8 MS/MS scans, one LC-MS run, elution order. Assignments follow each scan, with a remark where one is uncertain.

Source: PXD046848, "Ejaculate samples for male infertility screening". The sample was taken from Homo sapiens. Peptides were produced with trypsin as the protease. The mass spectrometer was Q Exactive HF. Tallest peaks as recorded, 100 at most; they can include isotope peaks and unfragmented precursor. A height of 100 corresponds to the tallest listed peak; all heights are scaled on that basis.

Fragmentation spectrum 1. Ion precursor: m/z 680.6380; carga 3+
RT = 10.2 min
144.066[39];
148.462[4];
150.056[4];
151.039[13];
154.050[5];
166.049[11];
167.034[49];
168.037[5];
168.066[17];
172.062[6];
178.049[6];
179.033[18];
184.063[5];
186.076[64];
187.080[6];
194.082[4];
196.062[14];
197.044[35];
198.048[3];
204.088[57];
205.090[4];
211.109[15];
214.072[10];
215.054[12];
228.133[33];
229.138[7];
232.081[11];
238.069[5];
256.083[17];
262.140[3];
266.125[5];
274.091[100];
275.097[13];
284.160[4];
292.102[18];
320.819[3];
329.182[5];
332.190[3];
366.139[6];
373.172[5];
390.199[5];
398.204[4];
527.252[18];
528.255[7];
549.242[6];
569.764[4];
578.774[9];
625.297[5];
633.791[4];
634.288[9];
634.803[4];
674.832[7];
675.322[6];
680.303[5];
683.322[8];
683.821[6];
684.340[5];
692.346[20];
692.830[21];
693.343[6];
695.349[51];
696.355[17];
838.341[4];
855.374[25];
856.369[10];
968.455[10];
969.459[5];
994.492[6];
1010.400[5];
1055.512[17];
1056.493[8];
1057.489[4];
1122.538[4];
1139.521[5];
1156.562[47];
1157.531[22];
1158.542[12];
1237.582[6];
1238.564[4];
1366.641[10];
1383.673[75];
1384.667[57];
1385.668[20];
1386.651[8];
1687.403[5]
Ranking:
* VQTSLC[Carbamidomethyl]PAHQDK and O-linked sugar of composition HexNAc1Hex1NeuAc1 (+656.228 Da), position not fixed by the fragments, high
What each peak is: HexNAc fragment 144.066; HexNAc-2H2O 168.066; HexNAc-H2O 186.076; HexNAc-H2O iso1 187.080; HexNAc 204.088; HexNAc iso1 205.090; b2-NH3 211.109; b2 228.133; b2 iso1 229.138; y2 262.140; int. HQ 266.125; NeuAc-H2O 274.091; NeuAc-H2O iso1 275.097; NeuAc 292.102; b3 329.182; HexHexNAc 366.139; y3-NH3 373.172; y3 390.199; b4-H2O 398.204; y4 527.252; y4 iso1 528.255; int. PAHQD 549.242; y10-H2O(2+) 569.764; y10(2+) 578.774; y11-H2O(2+) 633.791; y11-NH3(2+) 634.288; Y0(2+) 692.346; y6 695.349; y6 iso1 696.355; y7-NH3 838.341; y7 855.374; y8 968.455; y8 iso1 969.459; b9 994.492; y9 1055.512; b10 1122.538; y10-NH3 1139.521; y10 1156.562; b11 1237.582; Y0 1383.673; Y0 iso1 1384.667; Y0 iso2 1385.668

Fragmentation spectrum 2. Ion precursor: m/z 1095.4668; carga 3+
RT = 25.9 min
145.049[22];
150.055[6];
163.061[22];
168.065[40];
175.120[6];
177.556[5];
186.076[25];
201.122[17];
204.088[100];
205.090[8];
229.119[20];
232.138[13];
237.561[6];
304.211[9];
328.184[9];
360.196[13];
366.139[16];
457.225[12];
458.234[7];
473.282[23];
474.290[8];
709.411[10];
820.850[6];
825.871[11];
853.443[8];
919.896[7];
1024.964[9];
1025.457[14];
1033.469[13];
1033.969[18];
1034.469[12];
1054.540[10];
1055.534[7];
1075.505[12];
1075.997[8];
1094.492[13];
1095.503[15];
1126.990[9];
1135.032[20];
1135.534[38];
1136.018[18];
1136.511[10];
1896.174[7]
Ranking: no reliable match

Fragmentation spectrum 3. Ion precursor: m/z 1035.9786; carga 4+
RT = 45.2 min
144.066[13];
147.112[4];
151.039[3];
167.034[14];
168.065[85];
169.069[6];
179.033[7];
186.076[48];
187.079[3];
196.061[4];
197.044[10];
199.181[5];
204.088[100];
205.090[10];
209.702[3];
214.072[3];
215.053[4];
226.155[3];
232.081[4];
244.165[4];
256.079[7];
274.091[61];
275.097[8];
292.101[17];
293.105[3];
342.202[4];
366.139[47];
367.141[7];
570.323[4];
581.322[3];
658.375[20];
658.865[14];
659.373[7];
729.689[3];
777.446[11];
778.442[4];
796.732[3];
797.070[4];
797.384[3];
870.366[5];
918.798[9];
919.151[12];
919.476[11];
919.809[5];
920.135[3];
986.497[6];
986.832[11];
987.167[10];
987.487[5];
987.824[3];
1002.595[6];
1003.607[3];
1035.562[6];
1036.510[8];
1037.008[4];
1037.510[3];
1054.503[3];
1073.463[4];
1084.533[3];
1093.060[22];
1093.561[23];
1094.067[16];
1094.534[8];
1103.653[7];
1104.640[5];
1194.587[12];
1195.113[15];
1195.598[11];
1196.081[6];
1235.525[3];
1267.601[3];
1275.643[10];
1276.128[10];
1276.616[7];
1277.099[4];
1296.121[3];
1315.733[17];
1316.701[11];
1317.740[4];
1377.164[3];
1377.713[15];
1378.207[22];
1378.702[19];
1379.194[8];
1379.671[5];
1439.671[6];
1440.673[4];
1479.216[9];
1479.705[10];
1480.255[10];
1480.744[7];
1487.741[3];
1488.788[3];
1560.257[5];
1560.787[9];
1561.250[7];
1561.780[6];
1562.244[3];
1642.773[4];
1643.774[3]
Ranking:
* LLDLDPRPTMDGDPDTPKPVSFTVK with O-linked sugar of composition HexNAc3Hex3NeuAc1 (+1386.492 Da); the site is not settled, high
What each peak is: HexNAc fragment 144.066; y1 147.112; HexNAc-2H2O 168.065; HexNAc-2H2O iso1 169.069; HexNAc-H2O 186.076; HexNAc-H2O iso1 187.079; a2 199.181; HexNAc 204.088; HexNAc iso1 205.090; int. PK 226.155; NeuAc-H2O 274.091; NeuAc-H2O iso1 275.097; NeuAc 292.101; NeuAc iso1 293.105; b3 342.202; HexHexNAc 366.139; HexHexNAc iso1 367.141; b5 570.323; y5 581.322; y12(2+) 658.375; y7 777.446; y7 iso1 778.442; Y0(3+) 918.798; Y1(3+) 986.497; Y1(3+) iso1 986.832; Y1(3+) iso2 987.167; y9 1002.595; y9 iso1 1003.607; y20-NH3(2+) 1084.533; y20(2+) 1093.060; y20(2+) iso1 1093.561; y20(2+) iso2 1094.067; y10 1103.653; b22-NH3(2+) 1196.081; b24-NH3(2+) 1296.121; y12 1315.733; Y0(2+) 1377.713; Y0(2+) iso1 1378.207; Y0(2+) iso2 1378.702; Y0(2+) iso3 1379.194; b13 1439.671; b13 iso1 1440.673; Y1(2+) 1479.216

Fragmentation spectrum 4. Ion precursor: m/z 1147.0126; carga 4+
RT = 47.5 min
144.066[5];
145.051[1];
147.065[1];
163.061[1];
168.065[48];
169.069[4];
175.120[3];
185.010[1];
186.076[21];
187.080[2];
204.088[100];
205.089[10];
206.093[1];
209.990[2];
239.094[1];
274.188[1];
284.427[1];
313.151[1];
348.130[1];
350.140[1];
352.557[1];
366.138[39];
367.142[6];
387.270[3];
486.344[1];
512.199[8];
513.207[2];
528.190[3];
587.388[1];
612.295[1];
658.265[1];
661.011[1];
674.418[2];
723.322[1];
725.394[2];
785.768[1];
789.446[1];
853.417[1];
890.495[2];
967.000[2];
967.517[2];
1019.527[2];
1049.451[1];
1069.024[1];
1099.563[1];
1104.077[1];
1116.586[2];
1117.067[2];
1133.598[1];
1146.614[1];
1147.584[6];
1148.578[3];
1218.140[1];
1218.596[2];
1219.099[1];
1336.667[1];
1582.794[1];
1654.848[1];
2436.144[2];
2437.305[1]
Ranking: unassigned

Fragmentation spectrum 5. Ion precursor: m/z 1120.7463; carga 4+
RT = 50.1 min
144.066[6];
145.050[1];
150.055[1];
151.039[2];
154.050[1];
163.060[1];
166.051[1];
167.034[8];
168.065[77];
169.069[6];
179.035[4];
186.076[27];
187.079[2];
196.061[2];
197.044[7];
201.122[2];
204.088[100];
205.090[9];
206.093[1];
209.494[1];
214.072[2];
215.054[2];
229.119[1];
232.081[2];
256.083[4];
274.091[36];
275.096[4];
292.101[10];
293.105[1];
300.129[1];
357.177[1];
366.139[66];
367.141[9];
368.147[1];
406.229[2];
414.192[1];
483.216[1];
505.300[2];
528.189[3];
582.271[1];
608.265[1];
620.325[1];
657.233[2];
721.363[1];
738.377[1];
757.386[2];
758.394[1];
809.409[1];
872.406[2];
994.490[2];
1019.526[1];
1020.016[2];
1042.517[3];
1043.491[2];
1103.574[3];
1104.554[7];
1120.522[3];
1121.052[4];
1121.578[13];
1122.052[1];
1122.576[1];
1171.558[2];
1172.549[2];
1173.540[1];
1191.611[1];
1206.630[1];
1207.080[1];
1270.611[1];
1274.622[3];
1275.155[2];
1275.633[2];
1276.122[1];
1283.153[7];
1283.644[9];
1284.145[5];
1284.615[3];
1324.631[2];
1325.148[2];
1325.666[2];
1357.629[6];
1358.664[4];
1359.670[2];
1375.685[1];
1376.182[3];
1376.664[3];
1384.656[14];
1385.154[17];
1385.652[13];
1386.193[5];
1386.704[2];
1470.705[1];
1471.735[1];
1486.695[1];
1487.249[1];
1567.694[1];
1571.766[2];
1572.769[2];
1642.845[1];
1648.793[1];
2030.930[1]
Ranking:
* DLQGNPIAN[Glycan:HexNAc4Hex5NeuAc1]ATISVEGIDHDVTSAK via the M+1 peak, high
Matched intensity: 75% | Bond coverage: 14 of 24 | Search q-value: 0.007
What each peak is: HexNAc fragment 144.066; HexNAc-2H2O 168.065; HexNAc-2H2O iso1 169.069; HexNAc-H2O 186.076; HexNAc-H2O iso1 187.079; a2 201.122; HexNAc 204.088; HexNAc iso1 205.090; HexNAc iso2 206.093; int. VE 229.119; NeuAc-H2O 274.091; NeuAc-H2O iso1 275.096; NeuAc 292.101; NeuAc iso1 293.105; int. QGN 300.129; b3 357.177; HexHexNAc 366.139; HexHexNAc iso1 367.141; HexHexNAc iso2 368.147; y4 406.229; b4 414.192; y5 505.300; Hex2HexNAc 528.189; b6-NH3 608.265; y6 620.325; HexHexNAcNeuAc 657.233; b7-NH3 721.363; b7 738.377; y7 757.386; y7 iso1 758.394; y8 872.406; b10 994.490; y20(2+) 1019.526; y10 1042.517; y11 1171.558; y12 1270.611; Y0(2+) 1283.153; Y1(2+) 1384.656; Y1(2+) iso1 1385.154; Y1(2+) iso2 1385.652; y15 1571.766; y15 iso1 1572.769; y16 1642.845

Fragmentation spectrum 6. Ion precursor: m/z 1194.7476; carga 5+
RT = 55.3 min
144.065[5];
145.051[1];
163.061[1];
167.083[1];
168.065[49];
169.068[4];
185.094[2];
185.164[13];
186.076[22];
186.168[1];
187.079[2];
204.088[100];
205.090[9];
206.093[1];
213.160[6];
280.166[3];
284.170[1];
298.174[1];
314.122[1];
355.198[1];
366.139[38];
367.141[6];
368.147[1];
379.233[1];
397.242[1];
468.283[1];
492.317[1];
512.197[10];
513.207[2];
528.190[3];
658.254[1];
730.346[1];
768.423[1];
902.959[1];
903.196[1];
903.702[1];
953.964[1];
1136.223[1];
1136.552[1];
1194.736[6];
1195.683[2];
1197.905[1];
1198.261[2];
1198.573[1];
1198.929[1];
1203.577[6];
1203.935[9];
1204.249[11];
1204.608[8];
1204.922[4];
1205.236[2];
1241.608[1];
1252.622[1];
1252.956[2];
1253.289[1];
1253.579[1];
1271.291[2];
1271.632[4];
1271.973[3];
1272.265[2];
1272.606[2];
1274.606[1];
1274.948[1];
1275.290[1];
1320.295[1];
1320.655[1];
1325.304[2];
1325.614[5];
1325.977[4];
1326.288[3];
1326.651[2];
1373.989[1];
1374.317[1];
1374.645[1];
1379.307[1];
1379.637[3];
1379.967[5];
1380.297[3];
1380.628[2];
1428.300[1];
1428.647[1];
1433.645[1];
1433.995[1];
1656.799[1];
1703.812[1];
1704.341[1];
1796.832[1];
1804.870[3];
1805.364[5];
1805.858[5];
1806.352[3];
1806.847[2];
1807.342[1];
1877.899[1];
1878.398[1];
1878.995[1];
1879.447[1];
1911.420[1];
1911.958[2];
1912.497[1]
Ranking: no confident match

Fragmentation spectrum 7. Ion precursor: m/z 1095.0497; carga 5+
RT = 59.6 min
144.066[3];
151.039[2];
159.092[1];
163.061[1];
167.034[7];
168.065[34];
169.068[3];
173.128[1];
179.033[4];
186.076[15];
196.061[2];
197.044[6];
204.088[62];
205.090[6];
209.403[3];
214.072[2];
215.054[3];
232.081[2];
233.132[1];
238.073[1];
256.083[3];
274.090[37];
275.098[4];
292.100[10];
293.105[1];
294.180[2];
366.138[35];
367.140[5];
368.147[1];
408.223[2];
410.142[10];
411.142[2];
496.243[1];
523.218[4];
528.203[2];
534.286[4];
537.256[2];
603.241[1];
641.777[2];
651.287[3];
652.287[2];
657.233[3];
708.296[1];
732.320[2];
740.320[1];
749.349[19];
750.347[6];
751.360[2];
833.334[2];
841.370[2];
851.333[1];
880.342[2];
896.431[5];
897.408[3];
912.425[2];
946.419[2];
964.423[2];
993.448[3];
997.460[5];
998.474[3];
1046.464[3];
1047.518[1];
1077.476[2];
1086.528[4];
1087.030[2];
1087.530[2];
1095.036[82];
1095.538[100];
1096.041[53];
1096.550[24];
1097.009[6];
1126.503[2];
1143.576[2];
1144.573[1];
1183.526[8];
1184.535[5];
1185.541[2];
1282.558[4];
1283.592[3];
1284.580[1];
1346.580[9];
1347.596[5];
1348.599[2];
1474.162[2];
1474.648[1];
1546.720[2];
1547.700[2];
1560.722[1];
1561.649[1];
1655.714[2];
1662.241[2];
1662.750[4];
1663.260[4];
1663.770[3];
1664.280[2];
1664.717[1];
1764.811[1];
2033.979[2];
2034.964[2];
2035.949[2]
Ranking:
* VYDPLYC[Carbamidomethyl]ESVHNFTLPSWATEDTM[Oxidation]TK with an N-glycan of about 2351 Da, composition not settled, high
What each peak is: HexNAc fragment 144.066; W immonium 159.092; HexNAc-2H2O 168.065; HexNAc-2H2O iso1 169.068; HexNAc-H2O 186.076; HexNAc 204.088; HexNAc iso1 205.090; HexHexNAc 366.138; HexHexNAc iso1 367.140; HexHexNAc iso2 368.147; y4 496.243; Hex2HexNAc 528.203; y11(2+) 641.777; y6 740.320; b6 751.360; y7 841.370; y17(2+) 997.460; prec(5+) 1095.036; y19-NH3(2+) 1097.009; y11 1282.558; Y0(2+) 1560.722; Y1(2+) 1662.241; Y1(2+) iso1 1662.750; Y1(2+) iso2 1663.260; Y1(2+) iso3 1663.770

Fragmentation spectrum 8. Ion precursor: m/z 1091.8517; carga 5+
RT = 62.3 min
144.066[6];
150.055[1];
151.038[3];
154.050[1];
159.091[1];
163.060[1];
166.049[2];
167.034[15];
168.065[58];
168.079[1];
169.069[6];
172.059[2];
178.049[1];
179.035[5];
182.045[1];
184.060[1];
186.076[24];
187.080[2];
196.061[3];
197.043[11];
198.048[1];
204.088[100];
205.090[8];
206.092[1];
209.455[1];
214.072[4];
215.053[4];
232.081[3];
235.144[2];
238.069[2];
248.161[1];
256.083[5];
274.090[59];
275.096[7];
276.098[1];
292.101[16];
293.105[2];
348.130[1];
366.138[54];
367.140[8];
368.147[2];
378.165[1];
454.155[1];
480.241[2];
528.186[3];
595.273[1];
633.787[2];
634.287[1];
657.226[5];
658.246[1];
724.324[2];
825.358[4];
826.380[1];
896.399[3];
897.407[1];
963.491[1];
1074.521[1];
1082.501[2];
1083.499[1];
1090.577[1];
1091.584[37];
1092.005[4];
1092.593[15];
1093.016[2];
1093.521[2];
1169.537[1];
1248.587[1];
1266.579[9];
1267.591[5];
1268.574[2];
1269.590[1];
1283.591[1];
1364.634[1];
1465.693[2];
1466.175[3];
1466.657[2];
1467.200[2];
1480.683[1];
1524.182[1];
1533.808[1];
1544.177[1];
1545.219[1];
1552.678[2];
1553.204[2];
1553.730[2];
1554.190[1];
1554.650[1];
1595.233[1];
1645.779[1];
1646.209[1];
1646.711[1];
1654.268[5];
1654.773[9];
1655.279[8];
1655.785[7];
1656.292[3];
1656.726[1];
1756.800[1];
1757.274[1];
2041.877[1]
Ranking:
* VYDPLYC[Carbamidomethyl]ESVHNFTLPSWATEDTMTK carrying about 2351 Da of N-glycan of unsettled composition, high
What each peak is: HexNAc fragment 144.066; W immonium 159.091; HexNAc-2H2O 168.065; HexNAc-2H2O iso1 169.069; HexNAc-H2O 186.076; HexNAc-H2O iso1 187.080; HexNAc 204.088; HexNAc iso1 205.090; HexNAc iso2 206.092; a2 235.144; HexHexNAc 366.138; HexHexNAc iso1 367.140; b3 378.165; y4 480.241; Hex2HexNAc 528.186; y5 595.273; y11(2+) 633.787; y11(2+) iso1 634.287; y6 724.324; y7 825.358; y8 896.399; y8 iso1 897.407; y9 1082.501; y9 iso1 1083.499; y11 1266.579; y11 iso1 1267.591; y13 1480.683; Y0(2+) 1552.678; Y1(2+) 1654.268; Y1(2+) iso1 1654.773; Y1(2+) iso2 1655.279; Y1(2+) iso3 1655.785